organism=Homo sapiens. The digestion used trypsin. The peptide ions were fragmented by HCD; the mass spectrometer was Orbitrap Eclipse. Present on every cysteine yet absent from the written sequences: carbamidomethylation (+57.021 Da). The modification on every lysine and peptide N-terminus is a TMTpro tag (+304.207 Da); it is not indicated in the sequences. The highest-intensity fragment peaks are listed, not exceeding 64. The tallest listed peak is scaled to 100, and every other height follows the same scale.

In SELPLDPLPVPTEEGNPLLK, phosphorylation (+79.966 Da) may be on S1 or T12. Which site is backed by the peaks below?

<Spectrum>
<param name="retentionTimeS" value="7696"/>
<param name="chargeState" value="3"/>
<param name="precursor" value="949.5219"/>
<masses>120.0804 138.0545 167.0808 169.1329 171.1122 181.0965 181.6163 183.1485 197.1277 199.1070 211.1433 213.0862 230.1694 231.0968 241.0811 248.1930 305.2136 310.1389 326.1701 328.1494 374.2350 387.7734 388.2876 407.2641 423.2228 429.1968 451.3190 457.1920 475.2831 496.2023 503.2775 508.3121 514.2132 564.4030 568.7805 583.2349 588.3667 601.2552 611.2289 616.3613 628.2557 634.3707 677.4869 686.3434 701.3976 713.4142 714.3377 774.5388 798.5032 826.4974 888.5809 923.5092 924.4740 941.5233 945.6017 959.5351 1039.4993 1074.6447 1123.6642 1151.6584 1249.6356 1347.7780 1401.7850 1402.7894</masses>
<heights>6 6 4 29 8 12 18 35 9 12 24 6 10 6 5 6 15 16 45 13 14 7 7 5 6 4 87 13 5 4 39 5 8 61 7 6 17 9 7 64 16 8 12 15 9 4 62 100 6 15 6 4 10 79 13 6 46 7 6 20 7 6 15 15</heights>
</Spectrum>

The location is S1: S(+79.97)ELPLDPLPVPTEEGNPLLK. There is a fit between b(3) at 714.3377, b(6) at 1039.4993 and y(10) at 1401.7850 and S1, and none between b(3) at 714.3377, b(6) at 1039.4993 and y(10) at 1401.7850 and T12.

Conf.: 0.99
Peak annotations:
m/z 169.1329: internal-PV-CO
m/z 171.1122: internal-PT-CO
m/z 181.0965: internal-PT-H2O
m/z 183.1485: internal-LP-CO
m/z 197.1277: internal-PV
m/z 199.1070: internal-PT
m/z 211.1433: internal-LP
m/z 213.0862: internal-DP
m/z 231.0968: internal-TE
m/z 305.2136: cleaved tag
m/z 310.1389: internal-PTE-H2O
m/z 326.1701: internal-PLD
m/z 328.1494: internal-PTE
m/z 387.7734: y(4)++
m/z 407.2641: internal-PLPV
m/z 423.2228: internal-PLDP
m/z 451.3190: y(1)
m/z 457.1920: internal-PTEE
m/z 503.2775: b(2)-H3PO4
m/z 514.2132: internal-PTEEG
m/z 564.4030: y(2)
m/z 601.2552: b(2)
m/z 616.3613: b(3)-H3PO4
m/z 628.2557: internal-PTEEGN
m/z 677.4869: y(3)
m/z 686.3434: a(3)
m/z 701.3976: y(10)++
m/z 713.4142: b(4)-H3PO4
m/z 714.3377: b(3)
m/z 774.5388: y(4)
m/z 826.4974: b(5)-H3PO4
m/z 888.5809: y(5)
m/z 924.4740: b(5)
m/z 941.5233: b(6)-H3PO4
m/z 945.6017: y(6)
m/z 1039.4993: b(6)
m/z 1074.6447: y(7)
m/z 1151.6584: b(8)-H3PO4
m/z 1249.6356: b(8)
m/z 1347.7780: b(10)-H3PO4
m/z 1401.7850: y(10)
m/z 1402.7894: y(10) isotope